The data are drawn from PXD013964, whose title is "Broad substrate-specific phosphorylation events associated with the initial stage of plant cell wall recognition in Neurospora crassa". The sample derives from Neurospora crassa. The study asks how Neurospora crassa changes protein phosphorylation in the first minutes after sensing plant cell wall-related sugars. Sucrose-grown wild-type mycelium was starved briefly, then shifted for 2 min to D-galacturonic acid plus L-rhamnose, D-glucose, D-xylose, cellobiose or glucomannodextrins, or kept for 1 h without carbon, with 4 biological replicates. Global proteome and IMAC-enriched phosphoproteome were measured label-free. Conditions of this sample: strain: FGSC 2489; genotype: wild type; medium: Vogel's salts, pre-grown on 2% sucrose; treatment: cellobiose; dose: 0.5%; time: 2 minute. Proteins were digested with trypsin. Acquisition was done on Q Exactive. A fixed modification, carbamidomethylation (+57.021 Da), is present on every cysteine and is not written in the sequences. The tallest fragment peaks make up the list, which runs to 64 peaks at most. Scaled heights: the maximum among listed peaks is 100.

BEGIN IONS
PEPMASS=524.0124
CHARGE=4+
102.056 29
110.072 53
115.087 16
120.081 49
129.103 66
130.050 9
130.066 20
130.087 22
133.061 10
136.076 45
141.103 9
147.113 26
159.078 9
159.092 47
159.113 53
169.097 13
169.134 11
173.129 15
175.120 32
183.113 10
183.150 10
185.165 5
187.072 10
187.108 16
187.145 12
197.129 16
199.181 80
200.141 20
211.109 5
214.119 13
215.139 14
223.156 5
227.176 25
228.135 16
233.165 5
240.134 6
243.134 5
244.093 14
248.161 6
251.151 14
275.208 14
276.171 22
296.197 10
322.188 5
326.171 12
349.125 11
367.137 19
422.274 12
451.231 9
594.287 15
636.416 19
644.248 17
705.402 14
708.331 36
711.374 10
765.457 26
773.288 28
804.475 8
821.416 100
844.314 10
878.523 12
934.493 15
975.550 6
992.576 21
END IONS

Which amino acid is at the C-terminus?
It is lysine (K).

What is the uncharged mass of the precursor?
That works out to 2092.020 Da: (m/z − 1.00728) × 4.

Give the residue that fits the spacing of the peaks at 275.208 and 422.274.
Gap: 147.066 | Match: phenylalanine (F) | Residue mass: 147.068

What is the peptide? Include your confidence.
NDHYGGEAASVNLETLFKK
Chance of being right: 99%

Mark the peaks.
129.103  y1-H2O+
110.072  Imm-H
120.081  Imm-F
136.076  Imm-Y
102.056  Imm-E
773.288  b7+
765.457  y6+
147.113  y1+
130.087  y1-NH3+
992.576  y8+
367.137  b3+
636.416  y5+
644.248  b6+
275.208  y2+
244.093  int(GGE)
878.523  y7+
422.274  y3+
349.125  b3-H2O+
844.314  b8+
975.550  y8-NH3+

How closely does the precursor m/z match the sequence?
Calculation gives m/z 524.0129, hence an error of -1.0 ppm.

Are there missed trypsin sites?
1, on the C-terminal side of K18.

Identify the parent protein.
Rab GDP dissociation inhibitor (NCU05288, Q7S909), residues 40 to 58.